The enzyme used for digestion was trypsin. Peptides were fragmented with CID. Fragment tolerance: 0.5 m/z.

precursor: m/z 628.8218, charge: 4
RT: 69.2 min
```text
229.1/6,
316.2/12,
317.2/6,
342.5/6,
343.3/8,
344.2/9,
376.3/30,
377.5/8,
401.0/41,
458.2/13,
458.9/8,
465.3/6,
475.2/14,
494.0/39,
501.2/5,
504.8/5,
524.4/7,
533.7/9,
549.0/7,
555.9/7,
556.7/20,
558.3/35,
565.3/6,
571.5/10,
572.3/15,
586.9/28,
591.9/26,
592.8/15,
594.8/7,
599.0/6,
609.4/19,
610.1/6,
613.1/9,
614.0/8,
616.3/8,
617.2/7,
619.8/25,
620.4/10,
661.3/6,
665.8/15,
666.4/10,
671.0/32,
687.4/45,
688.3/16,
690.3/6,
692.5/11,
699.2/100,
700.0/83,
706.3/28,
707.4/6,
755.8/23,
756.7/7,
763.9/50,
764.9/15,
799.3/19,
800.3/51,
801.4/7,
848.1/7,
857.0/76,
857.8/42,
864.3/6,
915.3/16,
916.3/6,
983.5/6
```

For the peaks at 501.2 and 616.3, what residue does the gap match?
With a residue mass of 115.0, aspartate (D) matches the gap of 115.1.

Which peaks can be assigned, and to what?
m/z 591.9: y10^2+
m/z 671.0: y12^2+ +AS
m/z 699.2: y13^2+ +G
m/z 763.9: y14^2+ +E
m/z 799.3: y15^2+ +A
m/z 857.0: y16^2+ +D
m/z 609.4: y17^3+ +I
m/z 501.2: b3 +[+229.1629]-EAA
m/z 616.3: b4 +D
m/z 687.4: b5 +A
m/z 800.3: b6 +I
m/z 915.3: b7 +D
m/z 558.3: b9^2+ +AE
m/z 665.8: b12^2+ +GAS
m/z 692.5: b13-18^2+
m/z 688.3: b5 isotope
m/z 801.4: b6 isotope
m/z 916.3: b7 isotope

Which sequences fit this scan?
  [+229.1629]-EAADAIDAEGASAPLM[+15.9949]ELLHSR: 99%

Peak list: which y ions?
y10, y12, y13, y14, y15, y16 and y17.

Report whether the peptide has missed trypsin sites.
There are none.